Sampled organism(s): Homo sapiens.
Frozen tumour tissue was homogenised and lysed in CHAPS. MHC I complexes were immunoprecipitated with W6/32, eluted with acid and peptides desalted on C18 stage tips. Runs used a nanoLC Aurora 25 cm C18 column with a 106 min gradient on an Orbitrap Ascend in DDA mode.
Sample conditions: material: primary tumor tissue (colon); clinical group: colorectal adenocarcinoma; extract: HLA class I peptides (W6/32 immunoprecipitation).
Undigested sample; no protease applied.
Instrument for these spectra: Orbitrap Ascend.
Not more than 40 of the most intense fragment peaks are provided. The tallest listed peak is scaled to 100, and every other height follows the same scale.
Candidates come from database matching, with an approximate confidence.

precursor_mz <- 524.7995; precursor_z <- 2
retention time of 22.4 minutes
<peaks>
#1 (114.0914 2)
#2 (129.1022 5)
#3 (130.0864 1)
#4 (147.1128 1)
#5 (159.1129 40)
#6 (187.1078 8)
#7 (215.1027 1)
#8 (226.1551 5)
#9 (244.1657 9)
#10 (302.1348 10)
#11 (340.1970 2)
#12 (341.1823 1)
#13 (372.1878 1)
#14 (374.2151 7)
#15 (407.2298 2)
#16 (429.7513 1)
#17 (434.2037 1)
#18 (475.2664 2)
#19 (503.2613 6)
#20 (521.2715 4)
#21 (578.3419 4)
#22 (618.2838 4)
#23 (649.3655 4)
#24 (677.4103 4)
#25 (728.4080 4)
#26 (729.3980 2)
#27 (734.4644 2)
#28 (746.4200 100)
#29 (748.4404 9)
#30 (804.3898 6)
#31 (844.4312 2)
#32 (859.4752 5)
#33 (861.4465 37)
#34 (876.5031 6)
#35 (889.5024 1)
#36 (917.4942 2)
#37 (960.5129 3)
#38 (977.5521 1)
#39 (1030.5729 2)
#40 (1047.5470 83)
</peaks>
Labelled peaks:
ion	m/z
y4+	578.3419
y5+	677.4103
y6+	748.4404
y7+	876.5031
y8+	977.5521
b4+	372.1878
y7-NH3+	859.4752
Leading candidate: ATQAVFQKR
Chance of being right: 90%
Competing matches: nothing close
Precursor error: +1.8 ppm
Matched intensity: 8%
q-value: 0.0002
Protein: Geranylgeranyl transferase type-2 subunit alpha (RABGGTA, Q92696)
Position in protein: 31-39
Probably co-isolated: SVDPKNYPK (2+, m/z 524.28): y1+ 147.1128, b2+ 187.1078, y2+ 244.1657, b3+ 302.1348, y3+ 407.2298, y4+ 521.2715, y5+ 649.3655, y6+ 746.4200, b7+ 804.3898, y7+ 861.4465, y8+ 960.5129